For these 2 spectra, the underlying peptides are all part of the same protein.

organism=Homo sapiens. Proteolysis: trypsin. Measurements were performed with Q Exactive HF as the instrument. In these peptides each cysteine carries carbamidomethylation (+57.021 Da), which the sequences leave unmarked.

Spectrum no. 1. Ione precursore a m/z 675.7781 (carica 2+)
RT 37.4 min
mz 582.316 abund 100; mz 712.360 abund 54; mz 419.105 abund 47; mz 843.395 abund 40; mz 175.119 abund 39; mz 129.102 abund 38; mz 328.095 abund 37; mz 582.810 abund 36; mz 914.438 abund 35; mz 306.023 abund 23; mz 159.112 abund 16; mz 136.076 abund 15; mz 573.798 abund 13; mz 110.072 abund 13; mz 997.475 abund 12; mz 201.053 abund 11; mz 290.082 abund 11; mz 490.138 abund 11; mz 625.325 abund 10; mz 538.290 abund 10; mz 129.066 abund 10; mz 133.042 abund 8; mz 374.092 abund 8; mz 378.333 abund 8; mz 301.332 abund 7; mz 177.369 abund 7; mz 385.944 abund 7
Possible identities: {"ECM(+15.99)AMSSYSLR": 0.99}
Annotation:
mz 582.316 abund 100 none; mz 712.360 abund 54 y(6); mz 419.105 abund 47 b(3)-H2O; mz 843.395 abund 40 y(7); mz 175.119 abund 39 y(1); mz 129.102 abund 38 none; mz 328.095 abund 37 none; mz 582.810 abund 36 none; mz 914.438 abund 35 y(8); mz 306.023 abund 23 none; mz 159.112 abund 16 none; mz 136.076 abund 15 Imm-Y; mz 573.798 abund 13 none; mz 110.072 abund 13 none; mz 997.475 abund 12 y(9)-CH4SO; mz 201.053 abund 11 none; mz 290.082 abund 11 b(2); mz 490.138 abund 11 b(4)-H2O; mz 625.325 abund 10 y(5); mz 538.290 abund 10 y(4); mz 129.066 abund 10 none; mz 133.042 abund 8 Imm-C(cam); mz 374.092 abund 8 none; mz 378.333 abund 8 none; mz 301.332 abund 7 none; mz 177.369 abund 7 none; mz 385.944 abund 7 none

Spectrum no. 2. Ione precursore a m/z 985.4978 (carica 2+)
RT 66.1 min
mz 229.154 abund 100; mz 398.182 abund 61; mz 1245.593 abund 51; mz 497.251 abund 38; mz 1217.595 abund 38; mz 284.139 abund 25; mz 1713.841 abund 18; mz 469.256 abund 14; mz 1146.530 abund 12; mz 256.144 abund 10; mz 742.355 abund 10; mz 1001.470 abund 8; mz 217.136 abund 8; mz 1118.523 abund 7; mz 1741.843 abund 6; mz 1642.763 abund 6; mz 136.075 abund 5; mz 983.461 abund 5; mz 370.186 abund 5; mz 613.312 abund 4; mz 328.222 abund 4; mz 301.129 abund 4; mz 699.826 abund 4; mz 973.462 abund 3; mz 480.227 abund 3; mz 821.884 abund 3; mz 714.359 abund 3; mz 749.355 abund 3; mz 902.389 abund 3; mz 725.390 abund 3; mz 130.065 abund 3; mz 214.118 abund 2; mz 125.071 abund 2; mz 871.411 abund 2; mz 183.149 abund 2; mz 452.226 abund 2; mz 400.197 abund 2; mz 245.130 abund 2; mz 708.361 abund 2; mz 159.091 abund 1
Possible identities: {"MIPRDEPGSYVPWNVPI": 0.99}
Annotation:
mz 229.154 abund 100 y(2); mz 398.182 abund 61 PWN internal; mz 1245.593 abund 51 b(11); mz 497.251 abund 38 VPWN internal; mz 1217.595 abund 38 a(11); mz 284.139 abund 25 PW internal; mz 1713.841 abund 18 a(15); mz 469.256 abund 14 none; mz 1146.530 abund 12 b(10); mz 256.144 abund 10 PW-CO internal; mz 742.355 abund 10 b(6); mz 1001.470 abund 8 none; mz 217.136 abund 8 a(2); mz 1118.523 abund 7 a(10); mz 1741.843 abund 6 b(15); mz 1642.763 abund 6 b(14); mz 136.075 abund 5 Imm-Y; mz 983.461 abund 5 b(9); mz 370.186 abund 5 none; mz 613.312 abund 4 b(5); mz 328.222 abund 4 y(3); mz 301.129 abund 4 WN internal; mz 699.826 abund 4 none; mz 973.462 abund 3 none; mz 480.227 abund 3 none; mz 821.884 abund 3 b(14)++; mz 714.359 abund 3 a(6); mz 749.355 abund 3 none; mz 902.389 abund 3 none; mz 725.390 abund 3 y(6); mz 130.065 abund 3 none; mz 214.118 abund 2 NV internal; mz 125.071 abund 2 none; mz 871.411 abund 2 b(15)++; mz 183.149 abund 2 none; mz 452.226 abund 2 none; mz 400.197 abund 2 WNV internal; mz 245.130 abund 2 b(2); mz 708.361 abund 2 none; mz 159.091 abund 1 Imm-W

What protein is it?
Aldehyde oxidase (AOX1, Q06278).

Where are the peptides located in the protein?
ECMAMSSYSLR (979-989), MIPRDEPGSYVPWNVPI (1322-1338).

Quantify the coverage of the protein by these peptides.
They cover 2% of the protein, 28 of its 1338 residues.